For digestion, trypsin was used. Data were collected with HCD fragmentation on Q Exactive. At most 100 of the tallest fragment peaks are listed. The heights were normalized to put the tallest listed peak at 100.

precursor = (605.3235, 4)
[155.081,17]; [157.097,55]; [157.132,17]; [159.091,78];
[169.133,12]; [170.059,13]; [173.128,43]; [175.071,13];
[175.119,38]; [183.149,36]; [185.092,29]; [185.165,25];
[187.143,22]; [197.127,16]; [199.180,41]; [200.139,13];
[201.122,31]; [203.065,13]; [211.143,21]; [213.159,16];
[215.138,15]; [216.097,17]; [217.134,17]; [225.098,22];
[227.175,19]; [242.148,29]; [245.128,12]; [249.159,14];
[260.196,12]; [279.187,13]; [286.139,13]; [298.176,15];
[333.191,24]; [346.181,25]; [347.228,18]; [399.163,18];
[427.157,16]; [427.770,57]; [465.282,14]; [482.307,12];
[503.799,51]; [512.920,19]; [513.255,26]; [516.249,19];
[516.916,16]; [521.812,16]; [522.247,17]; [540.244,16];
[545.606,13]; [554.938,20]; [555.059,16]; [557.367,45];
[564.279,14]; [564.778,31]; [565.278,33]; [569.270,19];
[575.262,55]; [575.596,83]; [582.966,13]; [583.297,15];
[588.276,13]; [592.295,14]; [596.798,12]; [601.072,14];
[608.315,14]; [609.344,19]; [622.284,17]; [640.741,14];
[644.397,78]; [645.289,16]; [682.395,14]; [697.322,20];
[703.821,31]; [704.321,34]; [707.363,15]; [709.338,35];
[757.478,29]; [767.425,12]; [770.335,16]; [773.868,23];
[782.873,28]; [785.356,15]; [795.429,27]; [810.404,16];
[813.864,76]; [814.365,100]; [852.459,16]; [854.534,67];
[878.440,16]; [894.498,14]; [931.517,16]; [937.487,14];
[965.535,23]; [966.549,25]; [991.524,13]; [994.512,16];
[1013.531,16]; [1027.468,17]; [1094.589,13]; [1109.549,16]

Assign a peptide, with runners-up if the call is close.
SDSHLTETRFDKFPLSPLSLK
Posterior probability: 99%

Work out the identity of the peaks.
175.07 = a2; 203.07 = b2; 260.20 = y2; 279.19 = y5(2+); 298.18 = internal PLS; 347.23 = y3; 399.16 = a4; 427.16 = b4; 427.77 = y8(2+); 522.25 = b13(3+); 540.24 = b5; 557.37 = y5; 592.30 = b15(3+); 601.07 = prec-NH3(4+); 644.40 = y6; 645.29 = b11(2+); 709.34 = b12(2+); 757.48 = y7; 770.34 = b7; 773.87 = b13-H2O(2+); 782.87 = b13(2+); 854.53 = y8; 931.52 = y16-NH3(2+); 1027.47 = b9

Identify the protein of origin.
ATP-dependent RNA helicase (LOC107780767, A0A1S3YXI7, Nicotiana tabacum), residues 400 to 420.